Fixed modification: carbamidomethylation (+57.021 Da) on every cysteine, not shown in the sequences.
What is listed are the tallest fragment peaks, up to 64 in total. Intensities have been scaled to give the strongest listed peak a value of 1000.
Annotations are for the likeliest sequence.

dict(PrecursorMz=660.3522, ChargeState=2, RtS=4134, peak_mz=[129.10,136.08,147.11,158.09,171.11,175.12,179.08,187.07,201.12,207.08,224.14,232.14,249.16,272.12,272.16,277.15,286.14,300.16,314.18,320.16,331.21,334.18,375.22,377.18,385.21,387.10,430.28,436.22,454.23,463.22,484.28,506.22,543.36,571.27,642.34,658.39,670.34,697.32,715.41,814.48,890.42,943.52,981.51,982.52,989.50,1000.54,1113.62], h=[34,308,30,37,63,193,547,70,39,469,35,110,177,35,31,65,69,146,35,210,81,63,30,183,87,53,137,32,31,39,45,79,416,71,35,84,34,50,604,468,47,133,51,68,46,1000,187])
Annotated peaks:
m/z 175.12: y(1)
m/z 232.14: y(2)
m/z 331.21: y(3)
m/z 430.28: y(4)
m/z 543.36: y(5)
m/z 658.39: y(6)
m/z 715.41: y(7)
m/z 814.48: y(8)
m/z 943.52: y(9)
m/z 1000.54: y(10)
m/z 1113.62: y(11)
m/z 207.08: b(1)
m/z 320.16: b(2)
m/z 377.18: b(3)
m/z 506.22: b(4)
m/z 890.42: b(8)
m/z 989.50: b(9)
m/z 158.09: y(1)-NH3
m/z 314.18: y(3)-NH3
m/z 179.08: a(1)
m/z 171.11: internal IG
m/z 187.07: internal GE
m/z 272.12: internal VGD
m/z 286.14: internal GEV
m/z 300.16: internal IGE
m/z 385.21: internal VGDI
m/z 136.08: imm. Y
What it could be:
* (carb)-YIGEVGDIVVGR | 0.99
Mods: carbamylation on the N-terminus
Chemical formula: C58H94N16O19
Monoisotopic mass: 1318.6881 Da
Precursor error: +1.3 ppm
Source protein: Exosome complex component RRP4 (EXOSC2, Q13868)

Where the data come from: organism=Homo sapiens. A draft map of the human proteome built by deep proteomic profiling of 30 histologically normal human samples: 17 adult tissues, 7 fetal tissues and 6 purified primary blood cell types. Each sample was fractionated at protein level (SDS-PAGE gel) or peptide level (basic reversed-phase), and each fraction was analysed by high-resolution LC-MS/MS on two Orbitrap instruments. Conditions of this sample: clinical group: histologically normal; time: adult; material: CD4+ T cells; extract: basic reversed-phase peptide fractionation; method: basic reversed-phase fractionation, LTQ Orbitrap Elite; fraction: 09. Digestion enzyme: trypsin. Fragmentation used: HCD.